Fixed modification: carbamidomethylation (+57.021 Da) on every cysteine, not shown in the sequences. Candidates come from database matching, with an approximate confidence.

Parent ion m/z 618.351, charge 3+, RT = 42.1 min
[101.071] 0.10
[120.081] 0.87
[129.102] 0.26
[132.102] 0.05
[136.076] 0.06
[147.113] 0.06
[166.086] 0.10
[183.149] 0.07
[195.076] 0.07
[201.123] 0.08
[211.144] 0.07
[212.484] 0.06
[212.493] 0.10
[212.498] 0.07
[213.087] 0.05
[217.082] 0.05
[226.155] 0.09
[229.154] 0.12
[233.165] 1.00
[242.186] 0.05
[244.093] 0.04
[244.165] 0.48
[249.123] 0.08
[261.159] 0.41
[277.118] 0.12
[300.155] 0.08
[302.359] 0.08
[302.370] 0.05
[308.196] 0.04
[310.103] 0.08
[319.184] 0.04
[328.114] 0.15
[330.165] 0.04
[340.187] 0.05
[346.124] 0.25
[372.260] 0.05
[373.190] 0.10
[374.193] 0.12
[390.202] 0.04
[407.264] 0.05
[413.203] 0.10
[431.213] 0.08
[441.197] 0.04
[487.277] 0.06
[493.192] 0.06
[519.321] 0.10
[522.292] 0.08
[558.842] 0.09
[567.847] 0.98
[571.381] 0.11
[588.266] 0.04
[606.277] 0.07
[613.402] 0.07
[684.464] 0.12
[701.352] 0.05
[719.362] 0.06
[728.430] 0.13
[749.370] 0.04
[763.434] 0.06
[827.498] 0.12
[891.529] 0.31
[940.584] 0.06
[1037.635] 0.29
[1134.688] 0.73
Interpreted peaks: 147.113 y1, 244.165 y2, 372.260 y3, 613.402 y5, 728.430 y6, 827.498 y7, 940.584 y8, 1037.635 y9, 519.321 y9++, 1134.688 y10, 567.847 y10++, 261.159 b2, 390.202 b3, 606.277 b5, 719.362 b6, 129.102 y1-H2O, 226.155 y2-H2O, 558.842 y10-H2O++, 588.266 b5-H2O, 701.352 b6-H2O, 233.165 a2, 183.149 internal IP-CO, 211.144 internal IP, 217.082 internal TD, 242.186 internal LK, 244.093 internal DQ, 249.123 internal FE-CO, 277.118 internal FE, 308.196 internal IPP, 328.114 internal ETD-H2O, 330.165 internal TDI, 346.124 internal ETD, 407.264 internal PPLV, 493.192 internal FETD, 522.292 internal PPLVD, 101.071 imm Q, 120.081 imm F
First choice: LFETDIPPLVDQLKPK [very high]
Elemental formula: C87H141N19O25
Matched intensity: 76%
Bonds covered: 12 of 15
Termini: one end was not made by the enzyme
Residues the ladder does not order: L1-F2, T4-D5, Q12-L13

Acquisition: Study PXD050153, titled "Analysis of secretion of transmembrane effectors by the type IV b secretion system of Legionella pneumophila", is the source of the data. Sampled organism(s): Legionella pneumophila. Cleavage enzyme: trypsin. Setup: Q Exactive, HCD.